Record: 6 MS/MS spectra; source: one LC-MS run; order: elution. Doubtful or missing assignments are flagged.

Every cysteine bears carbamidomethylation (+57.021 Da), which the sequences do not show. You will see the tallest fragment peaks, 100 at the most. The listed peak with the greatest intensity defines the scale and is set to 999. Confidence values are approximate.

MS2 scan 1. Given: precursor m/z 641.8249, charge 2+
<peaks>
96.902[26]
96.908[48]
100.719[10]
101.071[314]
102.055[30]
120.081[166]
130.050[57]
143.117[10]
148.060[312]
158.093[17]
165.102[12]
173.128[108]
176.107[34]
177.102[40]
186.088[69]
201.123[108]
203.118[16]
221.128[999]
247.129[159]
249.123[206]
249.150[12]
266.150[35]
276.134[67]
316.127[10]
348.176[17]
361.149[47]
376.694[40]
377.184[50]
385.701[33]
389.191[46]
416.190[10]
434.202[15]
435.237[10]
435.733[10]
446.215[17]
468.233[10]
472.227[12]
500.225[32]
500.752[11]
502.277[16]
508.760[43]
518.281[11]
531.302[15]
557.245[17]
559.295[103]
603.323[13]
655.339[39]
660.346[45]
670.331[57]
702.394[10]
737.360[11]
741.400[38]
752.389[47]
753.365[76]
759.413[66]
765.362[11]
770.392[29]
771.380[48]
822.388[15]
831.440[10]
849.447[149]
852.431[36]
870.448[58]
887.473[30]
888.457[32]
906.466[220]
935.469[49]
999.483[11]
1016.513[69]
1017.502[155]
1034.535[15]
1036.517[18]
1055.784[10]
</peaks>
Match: TFQGPPHGITVE (0.99)
Modifications: none; Formula: C58H87N15O18; Mass error: -0.1 ppm; Specificity: one end was not made by the enzyme
Fragment annotation: imm(Q) at 101.071; imm(E) at 102.055; imm(F) at 120.081; y1-H2O at 130.050; y1 at 148.060; QG-CO internal at 158.093; TV-CO internal at 173.128; QG internal at 186.088; TV internal at 201.123; a2 at 221.128; y2 at 247.129; b2 at 249.123; FQ internal at 276.134; y3 at 348.176; y7^2+ at 376.694; b3 at 377.184; GPPH internal at 389.191; b4-H2O at 416.190; b4 at 434.202; PPHGI internal at 502.277; y10-H2O^2+ at 508.760; y5 at 518.281; b11-H2O^2+ at 559.295; PPHGIT internal at 603.323; y6 at 655.339; y7 at 752.389; b7 at 765.362; b8 at 822.388; y8-H2O at 831.440; y8 at 849.447; y9-H2O at 888.457; y9 at 906.466; b9 at 935.469; y10-H2O at 1016.513; y10-NH3 at 1017.502; y10 at 1034.535; b10 at 1036.517

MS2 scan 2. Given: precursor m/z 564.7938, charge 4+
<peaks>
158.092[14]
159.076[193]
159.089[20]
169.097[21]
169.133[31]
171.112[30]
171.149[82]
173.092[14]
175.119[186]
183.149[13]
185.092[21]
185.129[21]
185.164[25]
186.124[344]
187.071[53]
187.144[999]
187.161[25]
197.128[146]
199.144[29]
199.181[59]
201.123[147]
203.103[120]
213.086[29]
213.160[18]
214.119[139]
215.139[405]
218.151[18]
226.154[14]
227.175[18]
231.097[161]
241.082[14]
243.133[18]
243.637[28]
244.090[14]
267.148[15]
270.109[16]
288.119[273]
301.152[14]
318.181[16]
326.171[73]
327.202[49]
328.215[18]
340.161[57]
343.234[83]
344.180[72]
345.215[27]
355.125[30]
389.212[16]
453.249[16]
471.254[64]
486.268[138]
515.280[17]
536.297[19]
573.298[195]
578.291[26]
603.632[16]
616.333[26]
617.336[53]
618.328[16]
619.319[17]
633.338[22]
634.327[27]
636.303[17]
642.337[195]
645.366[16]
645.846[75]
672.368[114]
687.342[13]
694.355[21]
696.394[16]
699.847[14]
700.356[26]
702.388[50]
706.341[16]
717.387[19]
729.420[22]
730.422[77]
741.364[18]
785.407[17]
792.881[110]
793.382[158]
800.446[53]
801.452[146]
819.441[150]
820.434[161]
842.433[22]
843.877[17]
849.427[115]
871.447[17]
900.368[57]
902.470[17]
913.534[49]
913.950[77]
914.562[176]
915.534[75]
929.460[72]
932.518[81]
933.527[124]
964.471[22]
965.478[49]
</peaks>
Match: TLLTELGEDPDREGLRDTPK isolated at M+1 (0.99)
Modifications: none; Formula: C95H159N27O36
Fragment annotation: a2 at 187.144; b2-H2O at 197.128; b2 at 215.139; y2-H2O at 226.154; LTE-H2O internal at 326.171; y3-H2O at 327.202; LTE internal at 344.180; y3 at 345.215; LRDT internal at 486.268; y9^2+ at 536.297; y5 at 616.333; y5 iso1 at 617.336; y11-H2O^2+ at 633.338; y11^2+ at 642.337; y12^2+ at 699.847; y6 at 729.420; y6 iso1 at 730.422; y14^2+ at 792.881; y14^2+ iso1 at 793.382; y15^2+ at 849.427; y16^2+ at 913.950; y17^2+ at 964.471

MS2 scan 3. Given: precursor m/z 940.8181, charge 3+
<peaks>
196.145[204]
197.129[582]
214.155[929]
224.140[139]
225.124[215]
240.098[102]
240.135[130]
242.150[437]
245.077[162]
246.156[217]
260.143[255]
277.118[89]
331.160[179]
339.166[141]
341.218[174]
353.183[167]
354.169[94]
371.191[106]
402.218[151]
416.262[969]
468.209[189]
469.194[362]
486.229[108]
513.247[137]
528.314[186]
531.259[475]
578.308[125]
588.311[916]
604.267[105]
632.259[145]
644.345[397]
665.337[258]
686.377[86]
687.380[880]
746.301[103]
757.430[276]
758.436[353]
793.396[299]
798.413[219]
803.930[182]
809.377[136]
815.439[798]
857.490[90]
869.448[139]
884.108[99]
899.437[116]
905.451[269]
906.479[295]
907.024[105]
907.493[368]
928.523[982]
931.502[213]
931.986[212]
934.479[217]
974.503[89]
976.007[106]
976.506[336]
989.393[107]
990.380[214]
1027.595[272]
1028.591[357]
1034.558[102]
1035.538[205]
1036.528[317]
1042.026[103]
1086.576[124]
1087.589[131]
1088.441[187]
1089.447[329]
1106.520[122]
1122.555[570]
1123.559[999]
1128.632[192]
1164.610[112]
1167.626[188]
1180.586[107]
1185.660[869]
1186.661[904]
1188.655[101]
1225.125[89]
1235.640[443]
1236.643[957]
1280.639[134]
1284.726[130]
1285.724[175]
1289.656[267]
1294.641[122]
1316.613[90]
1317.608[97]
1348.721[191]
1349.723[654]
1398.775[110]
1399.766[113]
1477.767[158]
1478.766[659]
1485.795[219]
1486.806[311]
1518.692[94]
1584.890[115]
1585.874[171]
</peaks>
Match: QIEDYDQDVKVSNVGTVLQVGDGIAR isolated at M+2 (0.85); or QIEDYDQDVKVSN[Deamidated]VGTVLQVGDGIAR isolated at M+1 (0.15)
Modifications: none; Formula: C120H196N34O44
Fragment annotation under the best match: a2 at 214.155; b2-H2O at 224.140; b2-NH3 at 225.124; b2 at 242.150; ED internal at 245.077; y2 at 246.156; VLQ internal at 341.218; b3-H2O at 353.183; b3-NH3 at 354.169; b3 at 371.191; y4 at 416.262; b4-H2O at 468.209; b4-NH3 at 469.194; y6 at 588.311; b5-NH3 at 632.259; y7 at 687.380; b6-H2O at 746.301; y8-NH3 at 798.413; y8 at 815.439; y9 at 928.523; precursor-NH3^3+ at 934.479; b8-H2O at 989.393; b8-NH3 at 990.380; y10 at 1027.595; y10 iso1 at 1028.591; b9-NH3 at 1089.447; y11 at 1128.632; y12 at 1185.660; y12 iso1 at 1186.661; y24-NH3^2+ at 1280.639; y13 at 1284.726; y13 iso1 at 1285.724; b11-NH3 at 1316.613; b11-NH3 iso1 at 1317.608; y14 at 1398.775; y14 iso1 at 1399.766; y15 at 1485.795; y15 iso1 at 1486.806; y16 at 1584.890

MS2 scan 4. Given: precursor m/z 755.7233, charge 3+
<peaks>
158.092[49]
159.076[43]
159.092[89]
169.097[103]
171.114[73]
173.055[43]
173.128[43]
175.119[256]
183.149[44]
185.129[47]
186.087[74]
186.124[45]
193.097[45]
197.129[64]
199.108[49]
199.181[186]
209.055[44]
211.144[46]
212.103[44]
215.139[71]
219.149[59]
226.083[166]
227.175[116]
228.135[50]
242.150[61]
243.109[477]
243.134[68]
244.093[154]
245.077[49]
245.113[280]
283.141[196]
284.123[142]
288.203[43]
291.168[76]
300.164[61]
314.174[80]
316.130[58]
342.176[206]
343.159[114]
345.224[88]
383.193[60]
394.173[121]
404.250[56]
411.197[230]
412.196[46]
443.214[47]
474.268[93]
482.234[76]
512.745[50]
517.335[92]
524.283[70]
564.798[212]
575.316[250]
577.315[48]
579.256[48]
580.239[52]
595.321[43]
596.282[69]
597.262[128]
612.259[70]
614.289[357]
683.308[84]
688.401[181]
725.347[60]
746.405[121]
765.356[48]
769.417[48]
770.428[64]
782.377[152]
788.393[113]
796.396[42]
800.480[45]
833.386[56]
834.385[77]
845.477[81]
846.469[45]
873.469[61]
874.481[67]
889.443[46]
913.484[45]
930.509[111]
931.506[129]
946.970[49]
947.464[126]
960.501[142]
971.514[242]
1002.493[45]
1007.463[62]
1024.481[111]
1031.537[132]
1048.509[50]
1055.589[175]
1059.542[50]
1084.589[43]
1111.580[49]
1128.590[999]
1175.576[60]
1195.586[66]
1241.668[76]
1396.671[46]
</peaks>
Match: LIGSPPGFVGYDEGGQLTEAVR isolated at M+3 (0.90)
Modifications: none; Formula: C101H156N26O33
Fragment annotation: y1-NH3 at 158.092; y1 at 175.119; a2 at 199.181; b2 at 227.175; y3 at 345.224; y4 at 474.268; y5 at 575.316; y6 at 688.401; b8 at 769.417; y8 at 873.469; y9-NH3 at 913.484; y9 at 930.509; y9 iso1 at 931.506; y10 at 1059.542

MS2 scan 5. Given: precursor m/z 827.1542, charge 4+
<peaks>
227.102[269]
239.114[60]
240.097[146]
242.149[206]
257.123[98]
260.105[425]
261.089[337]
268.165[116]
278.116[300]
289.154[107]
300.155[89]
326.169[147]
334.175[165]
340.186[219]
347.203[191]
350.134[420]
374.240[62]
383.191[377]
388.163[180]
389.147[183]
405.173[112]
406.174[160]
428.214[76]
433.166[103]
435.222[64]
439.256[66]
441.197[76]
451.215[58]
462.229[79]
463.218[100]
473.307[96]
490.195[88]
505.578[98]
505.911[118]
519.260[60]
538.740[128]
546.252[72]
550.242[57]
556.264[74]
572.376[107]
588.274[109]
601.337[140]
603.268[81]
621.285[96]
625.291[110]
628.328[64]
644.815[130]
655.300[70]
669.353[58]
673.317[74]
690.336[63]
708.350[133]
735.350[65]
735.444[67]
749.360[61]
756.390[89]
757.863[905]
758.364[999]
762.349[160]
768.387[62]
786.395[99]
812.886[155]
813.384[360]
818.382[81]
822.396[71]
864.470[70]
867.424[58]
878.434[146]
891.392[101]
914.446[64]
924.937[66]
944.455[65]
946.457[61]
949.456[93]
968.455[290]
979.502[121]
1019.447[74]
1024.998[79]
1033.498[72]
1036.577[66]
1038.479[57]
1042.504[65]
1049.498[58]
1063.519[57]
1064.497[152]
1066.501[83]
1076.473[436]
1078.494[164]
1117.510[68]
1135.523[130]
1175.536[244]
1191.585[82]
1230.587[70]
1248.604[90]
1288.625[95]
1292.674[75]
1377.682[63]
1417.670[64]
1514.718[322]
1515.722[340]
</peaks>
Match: GIYPAVDPLDSTSTMLQPEIVGQEHYDTAR isolated at M+2 (0.90)
Modifications: none; Formula: C144H223N37O50S
Fragment annotation: PAV internal at 268.165; DPL internal at 326.169; b3 at 334.175; PEI internal at 340.186; y3 at 347.203; PAVD internal at 383.191; PEIV internal at 439.256; DPLD internal at 441.197; y4 at 462.229; y13^3+ at 505.578; y13^3+ iso1 at 505.911; y9^2+ at 538.740; y10^2+ at 588.274; b6 at 601.337; y5 at 625.291; y11^2+ at 644.815; y13^2+ at 757.863; y13^2+ iso1 at 758.364; y6 at 762.349; y14-H2O^2+ at 812.886; y14-NH3^2+ at 813.384; precursor-NH3^4+ at 822.396; y15^2+ at 878.434; y7 at 891.392; y8 at 1019.447; y9 at 1076.473; y10 at 1175.536; y11 at 1288.625; b14 at 1417.670; y13 at 1514.718; y13 iso1 at 1515.722

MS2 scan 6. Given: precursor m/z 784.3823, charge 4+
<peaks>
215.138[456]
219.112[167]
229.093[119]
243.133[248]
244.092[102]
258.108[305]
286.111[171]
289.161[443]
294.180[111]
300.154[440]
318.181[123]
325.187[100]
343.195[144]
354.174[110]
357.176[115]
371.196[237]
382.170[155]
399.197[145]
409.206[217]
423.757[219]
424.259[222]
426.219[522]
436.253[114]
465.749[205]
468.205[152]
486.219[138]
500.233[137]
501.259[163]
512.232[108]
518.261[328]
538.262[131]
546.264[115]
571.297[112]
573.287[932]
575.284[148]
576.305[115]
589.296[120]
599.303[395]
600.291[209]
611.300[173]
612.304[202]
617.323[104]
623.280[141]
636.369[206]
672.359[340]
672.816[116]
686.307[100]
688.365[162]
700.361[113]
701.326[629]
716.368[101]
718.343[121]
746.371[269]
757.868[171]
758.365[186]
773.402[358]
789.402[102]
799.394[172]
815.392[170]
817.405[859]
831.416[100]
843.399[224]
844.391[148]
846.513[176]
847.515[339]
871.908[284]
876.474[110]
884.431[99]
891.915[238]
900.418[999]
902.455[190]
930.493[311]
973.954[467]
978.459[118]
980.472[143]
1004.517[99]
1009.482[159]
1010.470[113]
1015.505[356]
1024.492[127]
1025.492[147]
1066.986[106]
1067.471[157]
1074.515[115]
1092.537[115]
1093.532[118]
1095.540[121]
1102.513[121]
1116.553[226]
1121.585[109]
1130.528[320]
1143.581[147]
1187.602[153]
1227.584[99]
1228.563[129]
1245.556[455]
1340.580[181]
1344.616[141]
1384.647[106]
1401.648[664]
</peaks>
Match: no peptide assigned

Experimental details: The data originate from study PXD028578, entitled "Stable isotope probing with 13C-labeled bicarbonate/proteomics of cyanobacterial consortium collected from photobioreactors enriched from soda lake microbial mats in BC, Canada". The sample: organism: cyanobacterial consortium (Candidatus Phormidium alkaliphilum with heterotrophic bacteria); material: cell pellet; treatment: 13C-bicarbonate (2% 13C); setting: stirred photobioreactor, 16:8 h light:dark. Protein digestion was performed with trypsin. Precursors were fragmented using HCD; instrument: Q Exactive.